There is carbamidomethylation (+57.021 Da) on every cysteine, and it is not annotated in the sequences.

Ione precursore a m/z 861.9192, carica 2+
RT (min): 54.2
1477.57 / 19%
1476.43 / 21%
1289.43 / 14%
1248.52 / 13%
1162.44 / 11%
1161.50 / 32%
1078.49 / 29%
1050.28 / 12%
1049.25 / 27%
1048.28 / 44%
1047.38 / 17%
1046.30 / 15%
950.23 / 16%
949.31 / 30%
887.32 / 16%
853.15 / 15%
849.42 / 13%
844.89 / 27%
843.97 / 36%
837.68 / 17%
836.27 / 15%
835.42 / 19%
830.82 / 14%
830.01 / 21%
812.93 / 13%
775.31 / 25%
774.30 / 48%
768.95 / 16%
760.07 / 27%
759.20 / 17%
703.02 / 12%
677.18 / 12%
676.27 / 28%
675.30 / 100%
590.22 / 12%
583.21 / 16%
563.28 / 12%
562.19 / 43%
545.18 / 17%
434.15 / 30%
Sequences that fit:
1. VM(ox)VEDDMLVIQGETK (confidence 0.99)
PTMs: oxidation on M2
Precursor error: +1.3 ppm
Intensity explained: 59%
Bond coverage: 7 of 14
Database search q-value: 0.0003
Neutral mass: 1721.824 Da
Assignments: y4 at 434.15, y5 at 562.19, y6 at 675.30, y7 at 774.30, y8 at 887.32, y11 at 1248.52, b5 at 590.22, b7 at 836.27, b8 at 949.31, b9 at 1048.28, b10 at 1161.50, b11 at 1289.43, y5-NH3 at 545.18, prec-H2O^2+ at 853.15, y5 13C at 563.28, y6 13C at 676.27, y7 13C at 775.31, b8 13C at 950.23, b9 13C at 1049.25, b10 13C at 1162.44

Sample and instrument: The sample was digested using trypsin. MS/MS fragmentation: CID. Fragments were measured at unit resolution, so match them within 0.5 m/z.